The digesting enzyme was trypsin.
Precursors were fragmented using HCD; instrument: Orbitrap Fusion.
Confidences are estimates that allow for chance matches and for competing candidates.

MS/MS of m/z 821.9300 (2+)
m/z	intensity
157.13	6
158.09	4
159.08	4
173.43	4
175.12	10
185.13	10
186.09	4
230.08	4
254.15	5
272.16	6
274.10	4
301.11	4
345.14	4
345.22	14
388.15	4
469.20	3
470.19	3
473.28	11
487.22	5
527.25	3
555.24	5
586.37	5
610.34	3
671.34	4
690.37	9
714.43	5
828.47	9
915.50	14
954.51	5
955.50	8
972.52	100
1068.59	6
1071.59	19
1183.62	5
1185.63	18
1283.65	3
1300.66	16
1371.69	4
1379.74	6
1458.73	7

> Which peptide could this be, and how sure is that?
IASADNVGSNQLQGIR [0.99]

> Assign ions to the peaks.
a2	157.13
y1-NH3	158.09
int(AS)	159.08
y1	175.12
b2	185.13
int(QG)	186.09
int(DN)	230.08
b3-H2O	254.15
b3	272.16
int(SAD)	274.10
int(ADN)	301.11
int(ASAD)	345.14
y3	345.22
int(SADN)	388.15
y4	473.28
b6-NH3	555.24
y5	586.37
b7	671.34
y6	714.43
y7	828.47
y8	915.50
y9-H2O	954.51
y9-NH3	955.50
y9	972.52
y10	1071.59
y11	1185.63
y12	1300.66
y13	1371.69
y14	1458.73

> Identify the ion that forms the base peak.
The annotation at m/z 972.52 is y9, which stands for the last 9 residues (GSNQLQGIR), charge 1+.

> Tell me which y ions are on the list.
y1, y3, y4, y5, y6, y7, y8, y9, y10, y11, y12, y13 and y14.

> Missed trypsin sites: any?
None present.

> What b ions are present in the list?
b2, b3 and b7.